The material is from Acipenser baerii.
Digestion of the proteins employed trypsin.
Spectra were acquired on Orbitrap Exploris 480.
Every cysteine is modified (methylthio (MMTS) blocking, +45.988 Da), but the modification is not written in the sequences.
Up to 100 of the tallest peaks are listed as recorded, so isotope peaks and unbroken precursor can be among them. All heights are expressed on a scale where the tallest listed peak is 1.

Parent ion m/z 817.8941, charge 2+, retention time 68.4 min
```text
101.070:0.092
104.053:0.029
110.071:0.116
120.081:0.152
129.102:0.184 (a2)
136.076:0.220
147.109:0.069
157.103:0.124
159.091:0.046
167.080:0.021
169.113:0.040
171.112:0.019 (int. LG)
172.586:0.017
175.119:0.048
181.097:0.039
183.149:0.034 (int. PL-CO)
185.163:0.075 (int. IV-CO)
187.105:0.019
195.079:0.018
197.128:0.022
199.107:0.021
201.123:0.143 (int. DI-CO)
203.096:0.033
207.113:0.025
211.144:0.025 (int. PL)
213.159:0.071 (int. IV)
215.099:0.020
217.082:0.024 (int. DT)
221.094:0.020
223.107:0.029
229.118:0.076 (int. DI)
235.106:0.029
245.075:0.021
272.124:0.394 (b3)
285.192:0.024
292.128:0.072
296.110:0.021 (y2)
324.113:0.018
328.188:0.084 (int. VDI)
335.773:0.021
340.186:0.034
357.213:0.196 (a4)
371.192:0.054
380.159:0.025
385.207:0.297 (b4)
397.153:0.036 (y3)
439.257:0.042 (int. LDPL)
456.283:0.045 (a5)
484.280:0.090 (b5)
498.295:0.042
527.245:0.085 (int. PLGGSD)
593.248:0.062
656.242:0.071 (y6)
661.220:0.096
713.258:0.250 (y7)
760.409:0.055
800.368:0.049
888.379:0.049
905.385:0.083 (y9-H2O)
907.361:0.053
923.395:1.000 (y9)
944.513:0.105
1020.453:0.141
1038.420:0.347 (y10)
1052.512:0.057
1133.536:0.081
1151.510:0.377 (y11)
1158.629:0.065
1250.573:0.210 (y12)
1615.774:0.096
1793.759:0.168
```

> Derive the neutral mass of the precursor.
Take the m/z, subtract 1.00728, multiply what remains by 2, and you get 1633.774 Da.

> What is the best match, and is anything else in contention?
GVDIVLDPLGGSDTCK - 99%

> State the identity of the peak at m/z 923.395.
m/z 923.395 corresponds to y9, i.e. the last 9 residues (PLGGSDTCK), charge 1+.

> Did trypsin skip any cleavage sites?
There are none.

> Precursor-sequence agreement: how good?
By calculation the m/z is 817.8918, which means an error of +2.8 ppm.